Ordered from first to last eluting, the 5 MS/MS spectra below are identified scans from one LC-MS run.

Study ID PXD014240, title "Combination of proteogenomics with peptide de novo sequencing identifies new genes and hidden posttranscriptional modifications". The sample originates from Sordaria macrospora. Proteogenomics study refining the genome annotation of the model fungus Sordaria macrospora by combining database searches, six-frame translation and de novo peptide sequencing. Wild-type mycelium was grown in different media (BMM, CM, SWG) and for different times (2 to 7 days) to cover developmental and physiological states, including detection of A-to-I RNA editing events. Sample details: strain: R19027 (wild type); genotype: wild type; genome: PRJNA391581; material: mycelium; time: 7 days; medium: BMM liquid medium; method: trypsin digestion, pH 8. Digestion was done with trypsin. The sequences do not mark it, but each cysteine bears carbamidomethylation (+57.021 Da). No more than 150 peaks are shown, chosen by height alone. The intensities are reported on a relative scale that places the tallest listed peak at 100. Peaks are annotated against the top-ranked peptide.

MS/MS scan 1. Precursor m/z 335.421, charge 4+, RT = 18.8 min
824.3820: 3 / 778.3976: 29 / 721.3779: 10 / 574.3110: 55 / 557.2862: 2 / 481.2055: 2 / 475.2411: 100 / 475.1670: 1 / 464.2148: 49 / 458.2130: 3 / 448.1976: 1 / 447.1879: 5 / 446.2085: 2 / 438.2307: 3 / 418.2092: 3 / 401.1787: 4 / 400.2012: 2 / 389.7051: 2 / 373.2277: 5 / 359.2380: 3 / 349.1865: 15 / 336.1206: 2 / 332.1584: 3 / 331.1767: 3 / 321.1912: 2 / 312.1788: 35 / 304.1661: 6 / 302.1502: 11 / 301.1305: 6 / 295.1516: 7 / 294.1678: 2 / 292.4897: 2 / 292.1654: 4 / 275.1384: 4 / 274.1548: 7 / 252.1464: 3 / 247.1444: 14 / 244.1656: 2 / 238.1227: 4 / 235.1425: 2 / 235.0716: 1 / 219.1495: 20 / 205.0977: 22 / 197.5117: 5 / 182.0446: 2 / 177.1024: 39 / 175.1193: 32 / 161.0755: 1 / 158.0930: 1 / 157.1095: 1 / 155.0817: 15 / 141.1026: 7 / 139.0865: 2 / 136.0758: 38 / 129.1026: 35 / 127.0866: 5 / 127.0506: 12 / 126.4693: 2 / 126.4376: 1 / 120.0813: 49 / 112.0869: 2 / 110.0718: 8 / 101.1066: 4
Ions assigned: y1 +R = 175.12, y2 +H = 312.18, y3 +Y = 475.24, y3^2 = 238.12, y4 +V = 574.31, y5 +F = 721.38, y6 +G = 778.40, y6^2 = 389.71, y7^2 +P = 438.23, y7^3 = 292.49, b2 +KY = 292.17, b3 +G = 349.19, b4 +D = 464.21, y1-H2O = 157.11, y1-NH3 = 158.09, y2-H2O = 294.17, y2-NH3 = 295.15, y3-NH3 = 458.21, y4-NH3 = 557.29, b2-H2O = 274.15, b2-NH3 = 275.14, b3-H2O = 331.18, b3-NH3 = 332.16, b4-H2O = 446.21, b4-NH3 = 447.19, b6-NH3^2 = 301.13, a1 = 101.11, a3 = 321.19, int(PG-CO) = 127.09, int(PG) = 155.08, int(GF-CO) = 177.10, int(GF) = 205.10, int(FV-CO) = 219.15, int(FV) = 247.14, int(PGF) = 302.15, int(GFV) = 304.17, int(YGD) = 336.12, int(VYH) = 400.20, imm(H) = 110.07, imm(R-NH3) = 112.09, imm(F) = 120.08, imm(Y) = 136.08
Peptide candidates:
1. KYGDPGFVYHR (confident)
Explained intensity: 86%
Bond coverage: 9 of 10
Protein match: Uncharacterized protein (SMACR_02840, A0A8S8ZV32)

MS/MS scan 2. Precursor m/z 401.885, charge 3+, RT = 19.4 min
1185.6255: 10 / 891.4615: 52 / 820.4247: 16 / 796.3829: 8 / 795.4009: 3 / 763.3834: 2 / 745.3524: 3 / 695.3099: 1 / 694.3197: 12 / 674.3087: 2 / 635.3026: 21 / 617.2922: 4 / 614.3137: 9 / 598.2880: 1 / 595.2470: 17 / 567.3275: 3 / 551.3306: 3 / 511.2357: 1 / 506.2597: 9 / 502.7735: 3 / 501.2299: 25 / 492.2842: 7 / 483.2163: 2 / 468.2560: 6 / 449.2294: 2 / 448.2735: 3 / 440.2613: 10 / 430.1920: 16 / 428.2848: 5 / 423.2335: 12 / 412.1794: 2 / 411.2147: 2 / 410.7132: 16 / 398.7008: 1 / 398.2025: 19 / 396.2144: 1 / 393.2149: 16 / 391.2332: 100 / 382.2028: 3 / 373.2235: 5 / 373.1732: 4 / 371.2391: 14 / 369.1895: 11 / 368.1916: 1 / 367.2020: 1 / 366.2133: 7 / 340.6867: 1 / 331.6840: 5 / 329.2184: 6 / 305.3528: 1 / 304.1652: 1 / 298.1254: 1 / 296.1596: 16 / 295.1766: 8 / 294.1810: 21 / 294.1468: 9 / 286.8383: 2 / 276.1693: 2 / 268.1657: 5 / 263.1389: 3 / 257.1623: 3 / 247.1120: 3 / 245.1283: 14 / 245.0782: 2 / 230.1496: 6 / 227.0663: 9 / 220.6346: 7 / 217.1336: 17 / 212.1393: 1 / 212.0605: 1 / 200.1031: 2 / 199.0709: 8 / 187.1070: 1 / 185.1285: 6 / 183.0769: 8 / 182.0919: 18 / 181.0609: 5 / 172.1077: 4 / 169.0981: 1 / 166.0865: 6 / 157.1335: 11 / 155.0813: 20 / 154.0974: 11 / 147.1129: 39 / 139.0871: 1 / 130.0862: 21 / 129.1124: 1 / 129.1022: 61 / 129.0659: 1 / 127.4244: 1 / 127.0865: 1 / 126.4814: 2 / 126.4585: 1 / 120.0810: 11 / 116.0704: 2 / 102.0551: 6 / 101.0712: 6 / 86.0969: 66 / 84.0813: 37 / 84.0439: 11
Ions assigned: y1 +K = 147.11, y2 +F = 294.18, y3 +P = 391.23, y4 +D = 506.26, y5 +E = 635.30, y6^2 +K = 382.20, y7 +G = 820.42, y7^2 = 410.71, y8 +A = 891.46, y9^2 +L = 502.77, b2 +QA = 200.10, y1-H2O = 129.10, y1-NH3 = 130.09, y3-H2O = 373.22, y5-H2O = 617.29, b2-H2O = 182.09, b2-NH3 = 183.08, b3-H2O = 295.18, b3-NH3 = 296.16, b4-H2O = 366.21, b5-H2O = 423.23, b6-H2O = 551.33, b6-H2O^2 = 276.17, b7-H2O^2 = 340.69, b8-H2O = 795.40, b8-NH3 = 796.38, b8-H2O^2 = 398.20, a1 = 101.07, a2 = 172.11, int(AG) = 129.07, int(AL-CO) = 157.13, int(AL) = 185.13, int(PF-CO) = 217.13, int(ED-H2O) = 227.07, int(ED) = 245.08, int(PF) = 245.13, int(AGK) = 257.16, int(KED) = 373.17, int(GKED) = 430.19, imm(E-H2O) = 84.04, imm(K-NH3) = 84.08, imm(L/I) = 86.10, imm(E) = 102.06, imm(F) = 120.08, b8-H2O^2+i = 398.70, y7^2+i = 411.21
Peptide candidates:
1. QALAGKEDPFK (confident)
Explained intensity: 72%
Bond coverage: 9 of 10
Protein match: Metallo-beta-lactamase domain-containing protein (SMACR_08785, A0A8S8ZPD6)

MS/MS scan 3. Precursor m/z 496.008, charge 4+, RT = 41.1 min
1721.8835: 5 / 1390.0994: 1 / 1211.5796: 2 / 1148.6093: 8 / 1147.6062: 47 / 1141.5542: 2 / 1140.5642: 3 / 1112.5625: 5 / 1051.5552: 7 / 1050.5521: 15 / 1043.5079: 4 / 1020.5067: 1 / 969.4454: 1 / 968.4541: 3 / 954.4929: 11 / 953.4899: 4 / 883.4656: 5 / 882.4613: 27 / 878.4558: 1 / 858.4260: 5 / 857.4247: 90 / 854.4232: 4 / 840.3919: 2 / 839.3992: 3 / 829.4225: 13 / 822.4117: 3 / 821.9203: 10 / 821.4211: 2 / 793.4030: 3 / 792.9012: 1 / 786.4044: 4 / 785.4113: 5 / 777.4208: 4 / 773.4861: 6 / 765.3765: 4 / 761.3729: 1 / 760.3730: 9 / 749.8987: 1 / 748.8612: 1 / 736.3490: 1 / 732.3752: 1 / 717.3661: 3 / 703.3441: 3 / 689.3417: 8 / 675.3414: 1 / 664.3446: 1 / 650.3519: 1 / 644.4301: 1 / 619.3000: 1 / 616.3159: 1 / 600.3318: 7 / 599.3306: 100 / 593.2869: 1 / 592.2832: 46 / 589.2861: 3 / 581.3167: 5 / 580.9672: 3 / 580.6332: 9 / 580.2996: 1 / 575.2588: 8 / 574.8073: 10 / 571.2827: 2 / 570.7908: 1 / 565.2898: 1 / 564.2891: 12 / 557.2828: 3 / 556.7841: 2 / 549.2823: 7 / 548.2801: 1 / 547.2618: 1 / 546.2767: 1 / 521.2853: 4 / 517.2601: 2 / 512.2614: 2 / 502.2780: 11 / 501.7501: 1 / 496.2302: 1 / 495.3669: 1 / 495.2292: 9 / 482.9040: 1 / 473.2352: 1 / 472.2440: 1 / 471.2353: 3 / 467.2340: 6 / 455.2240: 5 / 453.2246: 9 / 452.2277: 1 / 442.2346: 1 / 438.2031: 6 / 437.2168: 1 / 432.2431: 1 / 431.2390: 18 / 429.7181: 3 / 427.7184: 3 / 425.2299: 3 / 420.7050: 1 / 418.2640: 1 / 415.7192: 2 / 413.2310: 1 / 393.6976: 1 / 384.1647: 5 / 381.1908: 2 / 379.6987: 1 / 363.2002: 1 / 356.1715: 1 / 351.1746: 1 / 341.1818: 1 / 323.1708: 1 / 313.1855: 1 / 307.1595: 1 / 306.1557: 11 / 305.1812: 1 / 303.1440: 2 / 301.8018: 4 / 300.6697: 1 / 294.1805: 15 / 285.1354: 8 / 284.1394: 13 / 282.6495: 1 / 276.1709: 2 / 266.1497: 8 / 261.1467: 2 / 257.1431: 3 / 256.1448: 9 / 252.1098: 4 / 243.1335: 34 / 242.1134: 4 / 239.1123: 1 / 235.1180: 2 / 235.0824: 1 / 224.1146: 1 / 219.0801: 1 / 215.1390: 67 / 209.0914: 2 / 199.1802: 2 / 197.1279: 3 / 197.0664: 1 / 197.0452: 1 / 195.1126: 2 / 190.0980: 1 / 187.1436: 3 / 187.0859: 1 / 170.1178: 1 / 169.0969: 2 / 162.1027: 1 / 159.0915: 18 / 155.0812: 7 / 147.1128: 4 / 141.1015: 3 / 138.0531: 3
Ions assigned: y1 +K = 147.11, y2 +F = 294.18, y3 +H = 431.24, y4 +A = 502.28, y5 +P = 599.33, y6 +W = 785.41, y7 +P = 882.46, y8 +A = 953.49, y9 +P = 1050.55, y10 +P = 1147.61, y14^2 = 792.90, y15^2 +G = 821.42, y16^3 +P = 580.30, b2 +IE = 243.13, y2-H2O = 276.17, y3-H2O = 413.23, a2 = 215.14, int(PA-CO) = 141.10, int(PG) = 155.08, int(PA) = 169.10, int(PP) = 195.11, int(NH-CO) = 224.11, int(HP) = 235.12, int(PGS) = 242.11, int(NH) = 252.11, int(PW-CO) = 256.14, int(PPA) = 266.15, int(PW) = 284.14, int(HF) = 285.14, int(PAH) = 306.16, int(PGSV) = 341.18, int(VNH) = 351.17, int(AHF) = 356.17, int(PPAP) = 363.20, int(PWP) = 381.19, int(PAPW) = 452.23, int(PAHF) = 453.22, int(PGSVN) = 455.22, int(PPAPW) = 549.28, int(PWPAH) = 589.29, int(PGSVNH) = 592.28, imm(W) = 159.09, int(PAH)+i = 307.16, y3+i = 432.24, int(PGSVNH)+i = 593.29, y5+i = 600.33, y7+i = 883.47, y9+i = 1051.56, y10+i = 1148.61
Peptide candidates:
1. IEPGSVNHPPAPWPAHFK (confident)
Explained intensity: 59%
Bond coverage: 13 of 17
Protein match: FAD/NAD(P)-binding domain-containing protein (SMACR_05687, A0A8S8ZW16)

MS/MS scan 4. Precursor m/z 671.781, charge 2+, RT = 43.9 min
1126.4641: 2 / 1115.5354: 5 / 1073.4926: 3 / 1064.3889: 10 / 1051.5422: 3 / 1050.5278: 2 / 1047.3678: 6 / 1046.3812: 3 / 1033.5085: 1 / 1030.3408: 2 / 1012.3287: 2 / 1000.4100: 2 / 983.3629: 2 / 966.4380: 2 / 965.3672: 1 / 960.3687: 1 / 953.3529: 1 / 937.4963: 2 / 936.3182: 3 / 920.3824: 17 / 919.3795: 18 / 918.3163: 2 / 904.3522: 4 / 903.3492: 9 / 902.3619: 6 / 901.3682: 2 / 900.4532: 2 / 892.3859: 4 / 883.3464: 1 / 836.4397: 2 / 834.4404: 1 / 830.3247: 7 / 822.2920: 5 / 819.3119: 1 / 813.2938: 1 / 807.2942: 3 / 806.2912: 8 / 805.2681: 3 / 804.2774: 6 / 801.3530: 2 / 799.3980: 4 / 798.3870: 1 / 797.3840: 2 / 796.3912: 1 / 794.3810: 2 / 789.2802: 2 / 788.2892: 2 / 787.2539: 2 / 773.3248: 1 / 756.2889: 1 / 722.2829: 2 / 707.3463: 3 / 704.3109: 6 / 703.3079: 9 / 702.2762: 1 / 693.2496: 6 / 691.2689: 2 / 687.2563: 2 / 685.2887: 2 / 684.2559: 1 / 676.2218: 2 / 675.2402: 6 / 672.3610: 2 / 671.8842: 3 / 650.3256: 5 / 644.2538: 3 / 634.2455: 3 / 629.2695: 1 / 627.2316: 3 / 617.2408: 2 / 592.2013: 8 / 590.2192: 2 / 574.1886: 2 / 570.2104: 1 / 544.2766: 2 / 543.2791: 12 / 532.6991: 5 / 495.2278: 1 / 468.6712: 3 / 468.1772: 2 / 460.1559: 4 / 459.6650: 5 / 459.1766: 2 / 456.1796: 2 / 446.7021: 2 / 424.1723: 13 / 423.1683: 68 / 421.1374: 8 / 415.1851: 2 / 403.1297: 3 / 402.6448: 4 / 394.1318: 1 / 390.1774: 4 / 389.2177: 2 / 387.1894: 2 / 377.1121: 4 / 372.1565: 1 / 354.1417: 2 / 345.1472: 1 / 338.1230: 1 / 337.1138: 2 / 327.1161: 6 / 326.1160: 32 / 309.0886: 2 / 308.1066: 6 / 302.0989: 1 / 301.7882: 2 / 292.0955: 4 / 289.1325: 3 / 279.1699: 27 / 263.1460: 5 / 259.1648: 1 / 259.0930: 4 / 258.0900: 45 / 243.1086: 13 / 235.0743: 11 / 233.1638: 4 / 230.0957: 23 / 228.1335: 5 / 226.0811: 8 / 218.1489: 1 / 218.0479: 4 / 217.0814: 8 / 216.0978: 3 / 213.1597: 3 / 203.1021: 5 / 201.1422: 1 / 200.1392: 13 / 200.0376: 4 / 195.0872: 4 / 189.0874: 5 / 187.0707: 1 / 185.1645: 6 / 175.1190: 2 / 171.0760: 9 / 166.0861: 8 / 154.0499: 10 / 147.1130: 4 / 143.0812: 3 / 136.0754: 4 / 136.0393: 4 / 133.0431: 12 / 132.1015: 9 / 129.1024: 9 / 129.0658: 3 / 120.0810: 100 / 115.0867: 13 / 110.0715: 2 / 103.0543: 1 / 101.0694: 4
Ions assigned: y1 +L = 132.10, y2 +F = 279.17, b2 +SM[Oxidation] = 235.07, b3 +G = 292.10, b4 +E = 421.14, b6 +GN = 592.20, b7 +T = 693.25, b8 +E = 822.29, b10 +NQ = 1064.39, y3-H2O = 389.22, b2-CH4SO = 171.08, b4-H2O = 403.13, b6-H2O = 574.19, b7-H2O = 675.24, b7-NH3 = 676.22, b8-H2O = 804.28, b8-NH3 = 805.27, b9-H2O = 918.32, b10-H2O = 1046.38, b10-NH3 = 1047.37, int(NQF) = 390.18, imm(Q) = 101.07, imm(F) = 120.08
Peptide candidates:
1. SM[Oxidation]GEGNTENQFL (confident)
Explained intensity: 27%
Bond coverage: 8 of 11
Protein match: Isocitrate lyase (SMACR_05989, A0A8S8ZY88)

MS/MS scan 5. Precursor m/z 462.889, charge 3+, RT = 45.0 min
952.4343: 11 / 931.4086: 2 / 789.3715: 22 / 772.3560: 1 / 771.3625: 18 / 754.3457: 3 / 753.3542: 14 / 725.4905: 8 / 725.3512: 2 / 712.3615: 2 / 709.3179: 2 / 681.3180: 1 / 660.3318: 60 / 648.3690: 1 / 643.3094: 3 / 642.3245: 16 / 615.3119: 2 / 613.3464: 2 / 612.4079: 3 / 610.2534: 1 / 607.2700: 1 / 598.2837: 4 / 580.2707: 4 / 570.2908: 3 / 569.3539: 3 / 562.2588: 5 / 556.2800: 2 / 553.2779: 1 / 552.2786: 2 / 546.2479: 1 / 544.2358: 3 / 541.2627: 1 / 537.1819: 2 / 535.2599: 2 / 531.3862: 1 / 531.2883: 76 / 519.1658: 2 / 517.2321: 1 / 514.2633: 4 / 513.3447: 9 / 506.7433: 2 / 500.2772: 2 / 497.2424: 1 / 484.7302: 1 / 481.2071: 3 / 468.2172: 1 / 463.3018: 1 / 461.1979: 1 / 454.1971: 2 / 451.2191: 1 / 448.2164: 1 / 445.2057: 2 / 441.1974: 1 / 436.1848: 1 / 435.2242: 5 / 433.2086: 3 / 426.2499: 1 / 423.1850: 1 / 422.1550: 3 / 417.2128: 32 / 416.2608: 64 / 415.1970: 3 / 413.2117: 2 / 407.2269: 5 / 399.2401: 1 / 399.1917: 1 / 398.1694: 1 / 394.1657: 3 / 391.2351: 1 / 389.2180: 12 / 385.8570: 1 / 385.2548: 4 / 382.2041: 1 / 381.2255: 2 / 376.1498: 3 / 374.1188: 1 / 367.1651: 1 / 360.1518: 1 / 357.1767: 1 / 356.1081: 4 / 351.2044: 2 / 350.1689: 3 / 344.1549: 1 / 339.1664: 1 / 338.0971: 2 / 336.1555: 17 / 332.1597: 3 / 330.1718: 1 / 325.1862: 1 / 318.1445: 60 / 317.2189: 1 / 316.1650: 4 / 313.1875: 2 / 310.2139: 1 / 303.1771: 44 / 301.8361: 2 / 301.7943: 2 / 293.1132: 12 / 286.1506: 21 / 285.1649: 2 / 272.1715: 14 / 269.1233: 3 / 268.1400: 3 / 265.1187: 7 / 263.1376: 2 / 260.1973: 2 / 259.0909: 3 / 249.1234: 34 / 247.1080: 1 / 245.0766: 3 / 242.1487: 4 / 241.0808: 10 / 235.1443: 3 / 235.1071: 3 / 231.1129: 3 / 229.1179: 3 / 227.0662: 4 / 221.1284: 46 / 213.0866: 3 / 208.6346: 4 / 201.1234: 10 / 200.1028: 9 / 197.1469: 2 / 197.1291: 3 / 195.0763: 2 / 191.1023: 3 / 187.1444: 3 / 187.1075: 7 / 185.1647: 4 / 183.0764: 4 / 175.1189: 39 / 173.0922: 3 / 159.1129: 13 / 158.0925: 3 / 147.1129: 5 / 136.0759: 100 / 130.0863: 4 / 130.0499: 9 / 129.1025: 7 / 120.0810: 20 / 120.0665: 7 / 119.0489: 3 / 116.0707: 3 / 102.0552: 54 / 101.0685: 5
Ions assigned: y1 +R = 175.12, y2 +Q = 303.18, y3 +L = 416.26, y3^2 = 208.63, y4 +D = 531.29, y5 +E = 660.33, y6 +E = 789.37, y7 +Y = 952.43, y10^2 +FSV = 643.31, b2 +TF = 249.12, b3 +S = 336.16, b4 +V = 435.22, b5 +Y = 598.28, y1-NH3 = 158.09, y2-H2O = 285.16, y2-NH3 = 286.15, y4-NH3 = 514.26, y5-H2O = 642.32, y6-H2O = 771.36, b2-H2O = 231.11, b3-H2O = 318.14, b4-H2O = 417.21, b5-H2O = 580.27, b6-H2O = 709.32, a2 = 221.13, a4 = 407.23, a5 = 570.29, int(SV-CO) = 159.11, int(SV) = 187.11, int(DL-CO) = 201.12, int(ED-H2O) = 227.07, int(DL) = 229.12, int(FS) = 235.11, int(VY-CO) = 235.14, int(EE-H2O) = 241.08, int(LQ) = 242.15, int(ED) = 245.08, int(EE) = 259.09, int(VY) = 263.14, int(YE-CO) = 265.12, int(YE) = 293.11, int(SVY-H2O) = 332.16, int(SVY) = 350.17, int(EED-H2O) = 356.11, int(DLQ) = 357.18, int(EED) = 374.12, int(YEE) = 422.16, int(FSVY) = 497.24, int(YEED) = 537.18, imm(E) = 102.06, imm(F) = 120.08, imm(Y) = 136.08
Peptide candidates:
1. TFSVYEEDLQR (confident)
Explained intensity: 77%
Bond coverage: 10 of 10
Apparently also in the isolation window: AQLVPVLGK, charge 2, m/z 462.80; its peaks: y1 = 147.11, b2 = 200.10, b3 = 313.19, y3 = 317.22, y6 = 612.41, y7 = 725.49